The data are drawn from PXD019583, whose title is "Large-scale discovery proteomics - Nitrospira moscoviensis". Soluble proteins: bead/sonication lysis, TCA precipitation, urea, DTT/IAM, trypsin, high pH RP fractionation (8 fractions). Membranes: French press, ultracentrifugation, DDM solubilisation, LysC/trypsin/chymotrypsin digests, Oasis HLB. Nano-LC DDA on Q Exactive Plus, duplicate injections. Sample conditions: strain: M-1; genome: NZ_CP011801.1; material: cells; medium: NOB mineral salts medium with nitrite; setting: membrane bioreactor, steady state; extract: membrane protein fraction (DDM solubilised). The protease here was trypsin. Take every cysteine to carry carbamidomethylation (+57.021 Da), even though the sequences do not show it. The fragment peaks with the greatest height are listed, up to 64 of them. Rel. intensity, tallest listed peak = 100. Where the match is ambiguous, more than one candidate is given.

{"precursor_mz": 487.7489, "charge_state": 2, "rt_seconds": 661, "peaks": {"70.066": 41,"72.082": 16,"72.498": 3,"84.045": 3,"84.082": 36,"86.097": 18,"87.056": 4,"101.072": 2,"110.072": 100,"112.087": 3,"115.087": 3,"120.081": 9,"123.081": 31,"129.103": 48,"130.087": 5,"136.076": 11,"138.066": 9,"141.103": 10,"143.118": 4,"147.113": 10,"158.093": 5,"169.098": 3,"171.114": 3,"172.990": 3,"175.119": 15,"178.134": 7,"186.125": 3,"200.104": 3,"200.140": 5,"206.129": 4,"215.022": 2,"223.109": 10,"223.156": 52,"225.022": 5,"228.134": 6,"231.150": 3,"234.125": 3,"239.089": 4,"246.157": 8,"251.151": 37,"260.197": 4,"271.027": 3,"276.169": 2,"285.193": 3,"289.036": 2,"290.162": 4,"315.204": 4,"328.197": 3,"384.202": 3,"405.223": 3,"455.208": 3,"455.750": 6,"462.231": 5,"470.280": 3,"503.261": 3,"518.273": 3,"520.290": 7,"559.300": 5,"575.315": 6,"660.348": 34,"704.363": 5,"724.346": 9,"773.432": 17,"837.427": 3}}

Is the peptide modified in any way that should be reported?
Yes, the peptide bears oxidation on M4.

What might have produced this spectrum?
- HLGM(ox)PFRT, probability 98%

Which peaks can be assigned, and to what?
110.07 -> imm. H; 223.16 -> a2; 70.07 -> imm. P; 251.15 -> b2; 660.35 -> y6-64; 86.10 -> imm. L/I; 773.43 -> y7-64; 724.35 -> y6; 120.08 -> imm. F; 520.29 -> y4; 455.75 -> prec-64^2; 143.12 -> LG-28 internal; 290.16 -> b3-18; 405.22 -> y3-18; 503.26 -> y4-17; 171.11 -> LG internal; 112.09 -> imm. R-17; 455.21 -> b4; 837.43 -> y7; 276.17 -> y2

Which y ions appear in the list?
y2, y4, y6 and y7.